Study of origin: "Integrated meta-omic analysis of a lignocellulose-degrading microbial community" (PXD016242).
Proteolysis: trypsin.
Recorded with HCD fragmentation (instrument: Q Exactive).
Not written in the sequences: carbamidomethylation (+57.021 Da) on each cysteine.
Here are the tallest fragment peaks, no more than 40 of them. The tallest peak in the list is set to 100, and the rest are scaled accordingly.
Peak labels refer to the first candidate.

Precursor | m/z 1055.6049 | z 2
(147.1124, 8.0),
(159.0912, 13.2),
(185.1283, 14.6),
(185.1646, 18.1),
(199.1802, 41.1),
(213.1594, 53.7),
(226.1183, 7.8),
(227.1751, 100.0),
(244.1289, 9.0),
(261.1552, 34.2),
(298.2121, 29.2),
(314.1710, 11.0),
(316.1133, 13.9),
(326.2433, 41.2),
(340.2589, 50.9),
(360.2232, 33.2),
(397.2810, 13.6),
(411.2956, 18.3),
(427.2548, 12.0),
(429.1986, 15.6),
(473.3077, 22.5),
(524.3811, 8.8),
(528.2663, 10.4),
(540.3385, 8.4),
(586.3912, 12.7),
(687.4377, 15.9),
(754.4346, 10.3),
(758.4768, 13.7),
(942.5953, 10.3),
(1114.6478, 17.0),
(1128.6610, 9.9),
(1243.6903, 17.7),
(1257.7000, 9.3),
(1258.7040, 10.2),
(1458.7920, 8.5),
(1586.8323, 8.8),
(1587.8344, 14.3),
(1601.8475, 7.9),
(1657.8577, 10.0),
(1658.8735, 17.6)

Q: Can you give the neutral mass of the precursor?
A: By the relation M = (m/z − 1.00728) × 2, M is 2109.195 Da.

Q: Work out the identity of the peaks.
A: 147.11 y1 | 185.13 int(IA) | 185.16 int(IV-CO) | 199.18 a2 | 213.16 int(IV) | 227.18 b2 | 244.13 y2-NH3 | 261.16 y2 | 298.21 int(IIA) | 314.17 int(IAE) | 316.11 int(AED) | 326.24 int(LIV) | 340.26 b3 | 360.22 y3 | 411.30 int(LIIA) | 427.25 int(IIAE) | 429.20 int(IAED) | 473.31 y4 | 524.38 b5 | 586.39 y5 | 687.44 y6 | 758.48 y7 | 942.60 y9 | 1114.65 y11 | 1243.69 y12 | 1586.83 y15 | 1587.83 y15 13C | 1657.86 y16 | 1658.87 y16 13C

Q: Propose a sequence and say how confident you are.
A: LLIIAEDVEGDALATLIVNK [high]

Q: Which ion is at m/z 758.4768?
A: That peak, m/z 758.4768, is y7: the last 7 residues (ATLIVNK), charge 1+.

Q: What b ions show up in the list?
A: b2, b3 and b5.